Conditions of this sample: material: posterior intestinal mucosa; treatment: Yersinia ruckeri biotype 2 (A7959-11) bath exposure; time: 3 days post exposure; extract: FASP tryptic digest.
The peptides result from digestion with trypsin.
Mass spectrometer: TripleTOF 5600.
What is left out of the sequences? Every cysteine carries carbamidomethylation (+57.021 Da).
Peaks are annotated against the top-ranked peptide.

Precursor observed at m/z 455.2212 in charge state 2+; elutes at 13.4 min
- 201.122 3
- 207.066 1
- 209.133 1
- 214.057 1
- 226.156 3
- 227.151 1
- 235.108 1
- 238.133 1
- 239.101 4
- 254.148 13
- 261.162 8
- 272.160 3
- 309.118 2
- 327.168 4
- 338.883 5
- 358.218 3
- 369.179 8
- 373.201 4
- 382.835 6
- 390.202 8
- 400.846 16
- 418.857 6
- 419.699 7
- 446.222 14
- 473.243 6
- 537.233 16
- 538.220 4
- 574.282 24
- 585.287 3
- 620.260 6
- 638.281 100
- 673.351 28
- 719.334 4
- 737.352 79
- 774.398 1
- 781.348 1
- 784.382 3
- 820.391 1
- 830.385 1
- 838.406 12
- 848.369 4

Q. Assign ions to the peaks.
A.
  390.202 y_4
  537.233 y_5
  638.281 y_6
  737.352 y_7
  369.179 y_7^2
  838.406 y_8
  419.699 y_8^2
  272.160 b_3
  373.201 b_4
  574.282 y_6-CH4SO
  620.260 y_6-H2O
  673.351 y_7-CH4SO
  719.334 y_7-H2O
  774.398 y_8-CH4SO
  820.391 y_8-H2O
  254.148 b_3-H2O
  585.287 b_6-CH4SO
  446.222 precursor-H2O^2
  201.122 TV internal

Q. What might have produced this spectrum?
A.
#1 ATVTM(+15.99)EGGK (0.99)

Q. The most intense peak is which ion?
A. The annotation at m/z 638.281 is y_6, which stands for the last 6 residues (TMEGGK), charge 1+.

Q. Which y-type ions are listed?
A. y4, y5, y6, y7 and y8.

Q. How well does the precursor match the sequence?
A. The error is +0.6 ppm, given a calculated m/z of 455.2209.

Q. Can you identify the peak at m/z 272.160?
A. That peak, m/z 272.160, is b_3: the first 3 residues (ATV), charge 1+.